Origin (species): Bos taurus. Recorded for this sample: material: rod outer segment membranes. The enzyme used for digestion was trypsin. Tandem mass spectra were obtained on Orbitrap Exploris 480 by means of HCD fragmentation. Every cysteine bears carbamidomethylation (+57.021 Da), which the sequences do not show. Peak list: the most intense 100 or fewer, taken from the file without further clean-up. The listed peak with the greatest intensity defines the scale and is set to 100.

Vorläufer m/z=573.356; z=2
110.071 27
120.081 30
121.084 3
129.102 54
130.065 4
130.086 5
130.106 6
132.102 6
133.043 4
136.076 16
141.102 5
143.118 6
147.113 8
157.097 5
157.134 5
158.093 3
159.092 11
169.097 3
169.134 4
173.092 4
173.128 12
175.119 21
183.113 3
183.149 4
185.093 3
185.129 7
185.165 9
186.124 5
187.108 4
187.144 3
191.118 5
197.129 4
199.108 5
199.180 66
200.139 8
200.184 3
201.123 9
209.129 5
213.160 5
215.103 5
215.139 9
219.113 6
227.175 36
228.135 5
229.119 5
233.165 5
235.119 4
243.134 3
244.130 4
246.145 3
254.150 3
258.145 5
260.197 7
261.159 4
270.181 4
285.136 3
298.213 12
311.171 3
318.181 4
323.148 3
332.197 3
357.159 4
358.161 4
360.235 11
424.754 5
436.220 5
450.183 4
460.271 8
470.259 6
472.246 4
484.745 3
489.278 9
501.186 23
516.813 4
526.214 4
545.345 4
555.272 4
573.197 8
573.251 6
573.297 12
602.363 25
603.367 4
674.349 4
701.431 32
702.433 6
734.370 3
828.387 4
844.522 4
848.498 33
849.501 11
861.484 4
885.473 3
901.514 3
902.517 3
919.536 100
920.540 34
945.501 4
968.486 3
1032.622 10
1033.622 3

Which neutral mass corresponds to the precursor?
1144.697 Da, the result of (m/z minus 1.00728) times 2.

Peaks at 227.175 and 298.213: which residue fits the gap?
Measured gap 71.038 versus residue mass 71.037: a match to alanine (A).

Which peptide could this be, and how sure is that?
{"IIAFVLEGKR": "99%"}

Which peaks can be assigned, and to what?
120.081 -> imm F; 121.084 -> imm F 13C; 157.134 -> IA-CO internal; 158.093 -> y1-NH3; 175.119 -> y1; 185.129 -> IA internal; 185.165 -> VL-CO internal; 186.124 -> GK internal; 191.118 -> AF-CO internal; 199.180 -> a2; 200.184 -> a2 13C; 213.160 -> VL internal; 215.139 -> LE-CO internal; 219.113 -> AF internal; 227.175 -> b2; 243.134 -> LE internal; 298.213 -> b3; 318.181 -> AFV internal; 332.197 -> IAF internal; 360.235 -> y3; 424.754 -> y7²⁺; 460.271 -> y8²⁺; 489.278 -> y4; 516.813 -> y9²⁺; 602.363 -> y5; 603.367 -> y5 13C; 701.431 -> y6; 702.433 -> y6 13C; 848.498 -> y7; 849.501 -> y7 13C; 919.536 -> y8; 920.540 -> y8 13C; 1032.622 -> y9; 1033.622 -> y9 13C

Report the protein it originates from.
Trans-golgi network protein 2 (F6RJ01), residues 305 to 314 (shared; other genes: 1).

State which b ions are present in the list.
b2 and b3.